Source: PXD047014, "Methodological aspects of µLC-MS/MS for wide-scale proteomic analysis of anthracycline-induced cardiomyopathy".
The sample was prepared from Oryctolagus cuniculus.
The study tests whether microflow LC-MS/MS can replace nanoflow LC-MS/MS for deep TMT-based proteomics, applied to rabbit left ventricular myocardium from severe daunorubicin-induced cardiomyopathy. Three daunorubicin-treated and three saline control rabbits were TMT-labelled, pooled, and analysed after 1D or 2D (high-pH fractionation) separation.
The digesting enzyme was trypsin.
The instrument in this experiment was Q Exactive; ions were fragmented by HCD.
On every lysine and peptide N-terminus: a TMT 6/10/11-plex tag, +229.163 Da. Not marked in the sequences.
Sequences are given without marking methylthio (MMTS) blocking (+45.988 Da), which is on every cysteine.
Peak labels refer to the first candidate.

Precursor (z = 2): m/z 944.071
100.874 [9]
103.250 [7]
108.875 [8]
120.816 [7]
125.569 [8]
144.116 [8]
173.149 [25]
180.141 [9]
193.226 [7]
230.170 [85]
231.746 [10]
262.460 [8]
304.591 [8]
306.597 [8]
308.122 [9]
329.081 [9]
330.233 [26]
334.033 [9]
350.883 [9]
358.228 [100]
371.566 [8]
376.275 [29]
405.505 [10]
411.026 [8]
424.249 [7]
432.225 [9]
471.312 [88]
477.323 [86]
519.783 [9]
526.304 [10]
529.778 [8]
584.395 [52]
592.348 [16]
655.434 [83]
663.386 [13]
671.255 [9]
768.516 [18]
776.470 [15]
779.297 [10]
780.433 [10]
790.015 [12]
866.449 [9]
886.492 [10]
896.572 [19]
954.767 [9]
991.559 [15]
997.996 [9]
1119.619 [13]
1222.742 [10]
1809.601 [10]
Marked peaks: 376.28 y1; 477.32 y2; 592.35 y3; 663.39 y4; 776.47 y5; 991.56 y7; 1119.62 y8; 358.23 b1; 471.31 b2; 584.40 b3; 655.43 b4; 768.52 b5; 896.57 b6; 330.23 a1; 230.17 whole tag
Likeliest peptide: QLLALQSQLADTK (confidence 99%)
Mods: only the fixed ones
Molecular formula: C78[13C]8H149N19[15N]2O25
Calculated mass: 1886.1243 Da
Share of listed intensity explained: 67%
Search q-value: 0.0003
Taxon: Oryctolagus cuniculus